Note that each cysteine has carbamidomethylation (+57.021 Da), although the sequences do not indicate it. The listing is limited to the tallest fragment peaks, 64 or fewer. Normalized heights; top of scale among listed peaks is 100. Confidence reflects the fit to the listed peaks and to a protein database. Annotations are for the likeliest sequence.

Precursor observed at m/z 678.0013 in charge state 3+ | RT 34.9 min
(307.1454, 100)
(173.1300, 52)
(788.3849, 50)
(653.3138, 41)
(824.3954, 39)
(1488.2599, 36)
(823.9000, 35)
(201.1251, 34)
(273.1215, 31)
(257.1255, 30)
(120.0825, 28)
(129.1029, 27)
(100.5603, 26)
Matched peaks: immonium F (120.0825), y1-18 (129.1029), a2 (173.1300), b2 (201.1251), internal NAA (257.1255), internal SNA (273.1215), y2 (307.1454), y5 (653.3138), y14^2+ (788.3849), y15^2+ (823.9000), y15^2+ iso1 (824.3954)
Match: ISNAAVSVNDHSALAQFCK
Probability: 0.90
Modified residues: only the fixed ones
Formula: C86H138N26O29S
Matched intensity: 88%
Backbone bonds with an ion: 5 of 18
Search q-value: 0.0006
From protein: Trifunctional purine biosynthetic protein adenosine-3 (Gart, Q64737)
Organism: Mus musculus
Observed mass: 2030.982 Da

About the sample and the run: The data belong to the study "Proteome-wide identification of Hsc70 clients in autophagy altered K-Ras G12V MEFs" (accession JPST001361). organism=Mus musculus. The sample: strain: mouse embryonic fibroblasts, K-Ras G12V; material: cells; extract: Hsc70 co-immunoprecipitation. Digestion was done with trypsin. Analysis was carried out on Q Exactive.